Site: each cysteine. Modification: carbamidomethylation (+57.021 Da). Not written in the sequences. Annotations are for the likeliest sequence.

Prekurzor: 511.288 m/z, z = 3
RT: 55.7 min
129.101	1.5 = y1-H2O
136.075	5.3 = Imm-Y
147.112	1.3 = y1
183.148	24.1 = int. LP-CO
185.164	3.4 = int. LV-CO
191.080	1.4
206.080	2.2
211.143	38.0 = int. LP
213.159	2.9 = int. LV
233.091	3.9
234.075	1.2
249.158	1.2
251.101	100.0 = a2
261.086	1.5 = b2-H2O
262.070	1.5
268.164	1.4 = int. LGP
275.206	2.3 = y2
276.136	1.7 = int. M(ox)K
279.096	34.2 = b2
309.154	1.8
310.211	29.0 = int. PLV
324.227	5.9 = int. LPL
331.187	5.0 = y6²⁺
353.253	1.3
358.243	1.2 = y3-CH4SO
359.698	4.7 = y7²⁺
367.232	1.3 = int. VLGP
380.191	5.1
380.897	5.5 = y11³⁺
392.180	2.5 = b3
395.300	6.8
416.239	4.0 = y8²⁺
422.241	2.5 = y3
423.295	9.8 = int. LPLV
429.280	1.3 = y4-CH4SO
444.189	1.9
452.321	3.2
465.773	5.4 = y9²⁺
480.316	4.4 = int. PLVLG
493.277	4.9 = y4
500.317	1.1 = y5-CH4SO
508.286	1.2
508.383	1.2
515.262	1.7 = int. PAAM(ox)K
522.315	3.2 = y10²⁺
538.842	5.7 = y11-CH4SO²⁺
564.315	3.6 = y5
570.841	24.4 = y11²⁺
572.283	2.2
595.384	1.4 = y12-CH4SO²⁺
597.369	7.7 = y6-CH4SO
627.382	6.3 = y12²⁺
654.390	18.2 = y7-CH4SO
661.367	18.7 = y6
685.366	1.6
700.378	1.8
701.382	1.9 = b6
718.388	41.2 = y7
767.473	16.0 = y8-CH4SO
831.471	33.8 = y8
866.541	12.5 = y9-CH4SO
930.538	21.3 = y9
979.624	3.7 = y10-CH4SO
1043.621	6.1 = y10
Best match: DYLPLVLGPAAM(ox)KK [99%]
Modifications: oxidation on M12
Formula: C71H118N16O19S
Theoretical neutral mass: 1530.8480 Da
Explained intensity: 93%
Protein: Myeloperoxidase (Mpo, P11247)
Observed mass: 1530.842 Da

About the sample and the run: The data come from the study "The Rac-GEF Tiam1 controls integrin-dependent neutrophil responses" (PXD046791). This sample is of Mus musculus origin. Conditions of this sample: material: neutrophils; treatment: fMLP; bait GST-Rac1-G15A; extract: GST-Rac1-G15A pull-down, high-pH reversed-phase fractions. Digested with trypsin. How were the spectra acquired? On Orbitrap Fusion Lumos, using HCD.